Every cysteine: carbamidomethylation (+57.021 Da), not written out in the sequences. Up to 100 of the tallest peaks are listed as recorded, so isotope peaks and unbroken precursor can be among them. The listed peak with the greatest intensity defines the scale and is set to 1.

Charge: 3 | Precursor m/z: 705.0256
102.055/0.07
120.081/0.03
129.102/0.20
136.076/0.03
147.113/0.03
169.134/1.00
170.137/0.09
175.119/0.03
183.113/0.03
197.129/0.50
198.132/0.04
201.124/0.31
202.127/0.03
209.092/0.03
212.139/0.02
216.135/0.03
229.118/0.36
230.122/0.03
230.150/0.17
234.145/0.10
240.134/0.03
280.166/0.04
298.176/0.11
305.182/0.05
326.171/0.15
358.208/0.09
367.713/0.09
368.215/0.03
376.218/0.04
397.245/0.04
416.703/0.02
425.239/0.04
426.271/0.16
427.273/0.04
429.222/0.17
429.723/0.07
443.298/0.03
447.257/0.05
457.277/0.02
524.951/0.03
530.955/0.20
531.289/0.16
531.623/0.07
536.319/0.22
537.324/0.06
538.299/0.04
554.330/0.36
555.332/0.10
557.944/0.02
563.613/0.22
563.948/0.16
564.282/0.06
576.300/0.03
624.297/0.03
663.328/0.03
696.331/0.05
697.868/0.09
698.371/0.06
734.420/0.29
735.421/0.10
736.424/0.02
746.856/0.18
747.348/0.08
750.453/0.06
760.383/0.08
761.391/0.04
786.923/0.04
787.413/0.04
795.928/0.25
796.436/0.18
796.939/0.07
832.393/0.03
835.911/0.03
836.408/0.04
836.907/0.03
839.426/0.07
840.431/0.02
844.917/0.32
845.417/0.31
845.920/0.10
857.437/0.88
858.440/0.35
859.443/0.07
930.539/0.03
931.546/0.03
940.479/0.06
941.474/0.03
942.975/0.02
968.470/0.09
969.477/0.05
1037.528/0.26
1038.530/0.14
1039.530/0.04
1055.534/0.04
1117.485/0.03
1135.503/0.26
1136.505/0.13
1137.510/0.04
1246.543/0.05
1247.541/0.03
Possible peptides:
  VEPVPVTKQPT[Phospho]PPSEAAASK (very strong)
Formula: C90H150N23O33P; Precursor error: +2.2 ppm; Cleavages seen: 15 of 19; Protein match: Kinectin (KTN1, Q86UP2); Protein positions: 143-162; Protein's organism: Homo sapiens; Precursor neutral mass: 2112.055 Da; Residues whose order the peaks leave open: V1-E2, P5-V6, K8-Q9, P10-T11
Fragment matches: 147.113 y1, 234.145 y2, 305.182 y3, 376.218 y4, 447.257 y5, 576.300 y6, 663.328 y7, 760.383 y8, 857.437 y9, 429.222 y9^2, 1135.503 y11, 696.331 y13^2, 746.856 y14^2, 844.917 y16^2, 942.975 y18^2, 229.118 b2, 326.171 b3, 425.239 b4, 129.102 y1-H2O, 216.135 y2-H2O, 358.208 y4-H2O, 839.426 y9-H2O, 1037.528 y11-H3PO4, 1117.485 y11-H2O, 1246.543 y12-NH3, 697.868 y14-H3PO4^2, 795.928 y16-H3PO4^2, 835.911 y16-H2O^2, 836.408 y16-NH3^2, 201.124 a2, 298.176 a3, 397.245 a4, 169.134 int PV-CO, 197.129 int PV, 212.139 int TK-H2O, 230.150 int TK, 426.271 int PVTK, 457.277 int VTKQ, 554.330 int PVTKQ, 102.055 immonium E, 170.137 int PV-CO isotope, 198.132 int PV isotope, 202.127 a2 isotope, 230.122 b2 isotope, 427.273 int PVTK isotope, 429.723 y9^2 isotope, 555.332 int PVTKQ isotope, 698.371 y14-H3PO4^2 isotope, 747.348 y14^2 isotope, 761.391 y8 isotope, 796.436 y16-H3PO4^2 isotope, 796.939 y16-H3PO4^2 2nd isotope, 836.907 y16-NH3^2 isotope, 840.431 y9-H2O isotope, 845.417 y16^2 isotope, 845.920 y16^2 2nd isotope, 858.440 y9 isotope, 859.443 y9 2nd isotope, 1038.530 y11-H3PO4 isotope, 1039.530 y11-H3PO4 2nd isotope, 1136.505 y11 isotope, 1137.510 y11 2nd isotope, 1247.541 y12-NH3 isotope

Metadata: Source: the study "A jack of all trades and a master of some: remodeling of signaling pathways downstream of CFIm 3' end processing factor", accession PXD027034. Sample origin: Homo sapiens. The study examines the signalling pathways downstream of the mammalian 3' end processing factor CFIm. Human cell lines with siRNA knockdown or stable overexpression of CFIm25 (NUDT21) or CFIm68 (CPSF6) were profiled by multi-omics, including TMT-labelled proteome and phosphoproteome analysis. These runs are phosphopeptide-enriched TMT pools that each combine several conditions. Recorded for this sample: material: cultured cells (cell line). Source instrument: Q Exactive HF.